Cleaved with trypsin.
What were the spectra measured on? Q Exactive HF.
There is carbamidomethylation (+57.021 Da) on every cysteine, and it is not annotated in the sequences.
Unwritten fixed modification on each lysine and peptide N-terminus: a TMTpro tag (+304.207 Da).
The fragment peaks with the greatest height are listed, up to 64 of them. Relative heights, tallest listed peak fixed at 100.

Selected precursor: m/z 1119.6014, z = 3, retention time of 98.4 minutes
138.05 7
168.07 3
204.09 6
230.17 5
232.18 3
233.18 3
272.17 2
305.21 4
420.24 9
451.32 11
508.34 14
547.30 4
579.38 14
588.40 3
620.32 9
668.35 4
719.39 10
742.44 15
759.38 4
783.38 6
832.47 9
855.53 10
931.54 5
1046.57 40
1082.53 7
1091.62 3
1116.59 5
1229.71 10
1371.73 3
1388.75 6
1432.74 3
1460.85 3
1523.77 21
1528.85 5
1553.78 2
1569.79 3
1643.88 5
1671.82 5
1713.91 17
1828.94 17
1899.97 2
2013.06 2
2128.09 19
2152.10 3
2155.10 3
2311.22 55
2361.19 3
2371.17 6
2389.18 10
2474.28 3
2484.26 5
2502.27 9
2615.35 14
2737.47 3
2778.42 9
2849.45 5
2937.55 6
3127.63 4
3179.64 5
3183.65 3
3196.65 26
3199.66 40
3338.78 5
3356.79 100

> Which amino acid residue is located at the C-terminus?
Lysine (K).

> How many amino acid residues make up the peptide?
25 amino acid residues.

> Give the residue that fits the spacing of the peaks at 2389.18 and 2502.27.
Taking the difference yields 113.09, in agreement with leucine or isoleucine (L/I), residue mass 113.08.

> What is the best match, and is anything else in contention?
DAEVIVDWRPLDDALDSSSILYAGK
Match confidence: 99%
Next best: none in contention

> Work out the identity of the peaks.
cleaved tag at 305.21 | b1 at 420.24 | y1 at 451.32 | y2 at 508.34 | y3 at 579.38 | b3 at 620.32 | b4 at 719.39 | y4 at 742.44 | b5 at 832.47 | y5 at 855.53 | b6 at 931.54 | b7 at 1046.57 | y9 at 1229.71 | b9-NH3 at 1371.73 | b9 at 1388.75 | y12 at 1528.85 | y13 at 1643.88 | b12 at 1713.91 | b13 at 1828.94 | b14 at 1899.97 | b15 at 2013.06 | b16 at 2128.09 | y18 at 2311.22 | a19 at 2361.19 | b19-H2O at 2371.17 | b19 at 2389.18 | a20 at 2474.28 | b20-H2O at 2484.26 | b20 at 2502.27 | b21 at 2615.35 | y22 at 2737.47 | b22 at 2778.42 | b23 at 2849.45 | y24 at 2937.55 | precursor at 3356.79

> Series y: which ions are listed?
y1, y2, y3, y4, y5, y9, y12, y13, y18, y22 and y24.

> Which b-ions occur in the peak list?
b1, b3, b4, b5, b6, b7, b9, b12, b13, b14, b15, b16, b19, b20, b21, b22 and b23.